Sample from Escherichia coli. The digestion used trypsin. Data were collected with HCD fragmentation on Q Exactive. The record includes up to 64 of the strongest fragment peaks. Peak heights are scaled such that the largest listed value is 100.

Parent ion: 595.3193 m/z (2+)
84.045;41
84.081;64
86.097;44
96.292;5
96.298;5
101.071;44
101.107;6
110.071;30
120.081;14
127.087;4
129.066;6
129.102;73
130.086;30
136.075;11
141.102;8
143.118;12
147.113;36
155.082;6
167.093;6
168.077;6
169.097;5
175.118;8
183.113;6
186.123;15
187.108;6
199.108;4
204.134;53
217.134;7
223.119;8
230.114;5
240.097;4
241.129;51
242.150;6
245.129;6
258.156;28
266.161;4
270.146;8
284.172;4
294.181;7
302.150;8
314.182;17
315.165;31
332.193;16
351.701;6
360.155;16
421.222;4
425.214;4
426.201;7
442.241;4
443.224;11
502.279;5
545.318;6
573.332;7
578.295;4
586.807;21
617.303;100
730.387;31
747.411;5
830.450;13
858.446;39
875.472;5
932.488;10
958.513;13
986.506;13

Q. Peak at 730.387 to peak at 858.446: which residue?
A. Here the gap is 128.059, a match for glutamine (Q) with its residue mass of 128.059.

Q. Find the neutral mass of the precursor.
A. Using (m/z − 1.00728) × 2, the mass is 1188.624 Da.

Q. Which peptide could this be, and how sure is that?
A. TRPFN[Deamidated]IQQGK
Certainty: 0.99
Other candidates: n/a

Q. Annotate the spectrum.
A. Q-NH3 immonium 84.045, K-NH3 immonium 84.081, L/I immonium 86.097, Q immonium 101.071, K immonium 101.107, F immonium 120.081, y1-H2O 129.102, y1-NH3 130.086, y1 147.113, y2-H2O 186.123, y2-NH3 187.108, y2 204.134, PF-CO internal 217.134, b2-NH3 241.129, IQ internal 242.150, PF internal 245.129, b2 258.156, y3-H2O 314.182, y3-NH3 315.165, y3 332.193, PFN[Deamidated] internal 360.155, y4-H2O 442.241, y4-NH3 443.224, b4 502.279, y5 573.332, parent-NH3^2+ 586.807, b5 617.303, b6 730.387, a7 830.450, b7 858.446, y8 932.488, a8 958.513, b8 986.506